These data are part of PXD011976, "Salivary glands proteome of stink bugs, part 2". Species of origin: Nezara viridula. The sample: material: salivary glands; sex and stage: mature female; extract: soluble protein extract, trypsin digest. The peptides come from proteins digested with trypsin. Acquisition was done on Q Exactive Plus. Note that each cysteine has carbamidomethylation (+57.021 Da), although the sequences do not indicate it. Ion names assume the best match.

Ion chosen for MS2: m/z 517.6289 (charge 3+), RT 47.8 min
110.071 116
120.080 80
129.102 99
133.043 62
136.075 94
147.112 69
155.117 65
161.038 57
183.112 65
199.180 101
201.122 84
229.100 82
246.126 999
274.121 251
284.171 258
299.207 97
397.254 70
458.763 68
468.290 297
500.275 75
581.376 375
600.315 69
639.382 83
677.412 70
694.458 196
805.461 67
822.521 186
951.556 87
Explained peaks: a2 (246.126); y5 (581.376); y4 (468.290); y2 (284.171); b2 (274.121); y6 (694.458); y7 (822.521); imm H (110.071); y1-H2O (129.102); y8 (951.556); y12++ (639.382); y3 (397.254); y1 (147.112); b6 (600.315); a1 (133.043)
Top candidate: CLLGGVEQIIALHK
ID confidence: 0.99
Mods: only the fixed ones
Molecular formula: C69H119N19O19S
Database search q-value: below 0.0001
Protein: Eukaryotic translation initiation factor 5 (NEZAVI_LOCUS10206, A0A9P0HFR4)
Protein's organism: Nezara viridula
Precursor neutral mass: 1549.865 Da